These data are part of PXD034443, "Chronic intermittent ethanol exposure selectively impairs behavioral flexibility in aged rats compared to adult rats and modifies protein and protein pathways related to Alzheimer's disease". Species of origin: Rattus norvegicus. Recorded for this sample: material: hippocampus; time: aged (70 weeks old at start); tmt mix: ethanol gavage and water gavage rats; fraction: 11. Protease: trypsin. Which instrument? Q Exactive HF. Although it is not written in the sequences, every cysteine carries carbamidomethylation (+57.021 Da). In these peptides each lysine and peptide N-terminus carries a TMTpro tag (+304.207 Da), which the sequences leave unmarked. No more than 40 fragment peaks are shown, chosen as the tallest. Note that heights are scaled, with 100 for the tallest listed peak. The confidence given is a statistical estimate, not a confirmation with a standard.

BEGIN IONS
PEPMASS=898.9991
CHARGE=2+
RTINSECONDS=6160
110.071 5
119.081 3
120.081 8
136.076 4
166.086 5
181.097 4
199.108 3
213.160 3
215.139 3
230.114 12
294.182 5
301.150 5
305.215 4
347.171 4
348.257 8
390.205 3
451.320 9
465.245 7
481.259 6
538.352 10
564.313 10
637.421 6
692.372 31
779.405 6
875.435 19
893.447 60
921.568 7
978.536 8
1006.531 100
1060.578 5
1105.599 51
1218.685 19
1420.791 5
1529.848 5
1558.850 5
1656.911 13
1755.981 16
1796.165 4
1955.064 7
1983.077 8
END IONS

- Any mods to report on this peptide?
  The answer is no.

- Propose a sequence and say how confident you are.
  #1 CVQSNIVLLTQAF 99%

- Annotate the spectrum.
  {"1006.531": "b6+", "893.447": "b5+", "1105.599": "b7+", "692.372": "b3+", "875.435": "b5-H2O+", "1218.685": "b8+", "230.114": "int(TQ)", "564.313": "b2+", "120.081": "imm(F)", "978.536": "a6+", "465.245": "b1+", "779.405": "b4+", "166.086": "y1+", "301.150": "int(TQA)", "347.171": "y3-H2O+", "305.215": "cleaved tag", "215.139": "int(LT)", "213.160": "int(IV)"}

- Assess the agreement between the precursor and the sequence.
  Theory gives m/z 898.9986; the error is then +0.5 ppm.